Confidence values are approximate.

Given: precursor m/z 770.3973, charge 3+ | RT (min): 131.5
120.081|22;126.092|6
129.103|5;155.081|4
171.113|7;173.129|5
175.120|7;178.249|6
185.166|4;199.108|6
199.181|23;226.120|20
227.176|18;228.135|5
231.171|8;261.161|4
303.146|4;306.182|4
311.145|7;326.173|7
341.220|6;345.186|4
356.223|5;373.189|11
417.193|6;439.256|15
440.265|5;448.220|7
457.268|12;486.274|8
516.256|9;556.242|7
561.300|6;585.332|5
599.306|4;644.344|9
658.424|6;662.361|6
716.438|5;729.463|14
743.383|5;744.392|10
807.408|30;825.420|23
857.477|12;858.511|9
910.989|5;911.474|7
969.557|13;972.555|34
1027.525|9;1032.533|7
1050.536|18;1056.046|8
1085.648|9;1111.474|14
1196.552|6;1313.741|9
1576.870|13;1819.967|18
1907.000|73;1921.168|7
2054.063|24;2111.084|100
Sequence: TPGFSGADLENLLNEASLIAVR with a sodium ion in place of a proton (+21.982 Da); the site is not settled
Confidence in the match: very likely
Not ruled out: none found
What each peak is:
120.081 → immonium F
155.081 → internal PG
171.113 → a2
175.120 → y1
199.108 → b2
199.181 → internal LL-CO
227.176 → internal LL
228.135 → a3
341.220 → internal NLL
658.424 → y6
729.463 → y7
858.511 → y8
972.555 → y9
1027.525 → y19²⁺
1056.046 → y20²⁺
1085.648 → y10
1111.474 → b11
1576.870 → y14
1819.967 → y17
1907.000 → y18
2054.063 → y19
2111.084 → y20

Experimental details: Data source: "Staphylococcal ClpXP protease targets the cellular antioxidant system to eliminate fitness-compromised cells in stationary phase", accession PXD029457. The sample under study is from Staphylococcus aureus. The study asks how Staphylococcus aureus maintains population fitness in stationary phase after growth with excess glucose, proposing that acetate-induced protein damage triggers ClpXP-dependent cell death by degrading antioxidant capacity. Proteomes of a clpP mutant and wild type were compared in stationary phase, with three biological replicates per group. Proteolysis was carried out with trypsin. Instrument: Orbitrap Fusion Lumos.